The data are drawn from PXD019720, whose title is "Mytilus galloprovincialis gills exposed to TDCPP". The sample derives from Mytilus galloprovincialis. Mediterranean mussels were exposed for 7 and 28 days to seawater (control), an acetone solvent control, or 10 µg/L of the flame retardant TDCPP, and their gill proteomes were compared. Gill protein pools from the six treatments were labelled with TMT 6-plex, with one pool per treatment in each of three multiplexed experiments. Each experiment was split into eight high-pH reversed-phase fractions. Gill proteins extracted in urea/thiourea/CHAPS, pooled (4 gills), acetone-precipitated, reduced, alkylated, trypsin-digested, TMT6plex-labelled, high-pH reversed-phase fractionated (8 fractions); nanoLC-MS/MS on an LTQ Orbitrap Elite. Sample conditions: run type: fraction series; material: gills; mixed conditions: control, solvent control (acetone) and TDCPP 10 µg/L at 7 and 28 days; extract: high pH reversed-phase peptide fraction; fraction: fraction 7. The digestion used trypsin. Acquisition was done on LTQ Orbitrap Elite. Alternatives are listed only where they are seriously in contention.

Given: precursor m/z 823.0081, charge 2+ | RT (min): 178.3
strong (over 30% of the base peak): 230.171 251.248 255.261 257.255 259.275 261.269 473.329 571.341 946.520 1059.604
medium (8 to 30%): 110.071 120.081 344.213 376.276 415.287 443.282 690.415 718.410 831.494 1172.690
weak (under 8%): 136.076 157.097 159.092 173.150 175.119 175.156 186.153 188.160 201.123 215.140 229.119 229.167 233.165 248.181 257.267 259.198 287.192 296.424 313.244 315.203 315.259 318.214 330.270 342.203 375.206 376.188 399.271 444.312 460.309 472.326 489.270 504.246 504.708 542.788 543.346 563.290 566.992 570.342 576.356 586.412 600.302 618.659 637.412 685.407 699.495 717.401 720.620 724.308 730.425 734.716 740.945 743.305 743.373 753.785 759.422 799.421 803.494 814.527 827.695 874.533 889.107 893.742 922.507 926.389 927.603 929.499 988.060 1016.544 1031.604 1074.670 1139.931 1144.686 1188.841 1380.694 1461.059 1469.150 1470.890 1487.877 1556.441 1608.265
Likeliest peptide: (+229.16)-GGVQFIDLIPK(+229.16), secure
Error: +0.0 ppm; Intensity explained: 56%; Bonds covered: 10 of 10; Taxon: Mytilus galloprovincialis; Observed mass: 1644.002 Da
Explained peaks: 376.276 = y1+ +K(+229.16) | 473.329 = y2+ +P | 586.412 = y3+ +I | 699.495 = y4+ +L | 814.527 = y5+ +D | 927.603 = y6+ +I | 1074.670 = y7+ +F | 287.192 = b1+ +(+229.16)-G | 344.213 = b2+ +G | 443.282 = b3+ +V | 571.341 = b4+ +Q | 718.410 = b5+ +F | 831.494 = b6+ +I | 946.520 = b7+ +D | 1059.604 = b8+ +L | 1172.690 = b9+ +I | 929.499 = b7-NH3+ | 259.198 = a1+ | 415.287 = a3+ | 543.346 = a4+ | 690.415 = a5+ | 803.494 = a6+ | 1031.604 = a8+ | 1144.686 = a9+ | 157.097 = int. GV | 201.123 = int. ID-CO | 229.119 = int. ID | 342.203 = int. IDL | 376.188 = int. FID | 489.270 = int. FIDL | 504.246 = int. QFID | 120.081 = imm. F | 230.171 = cleaved tag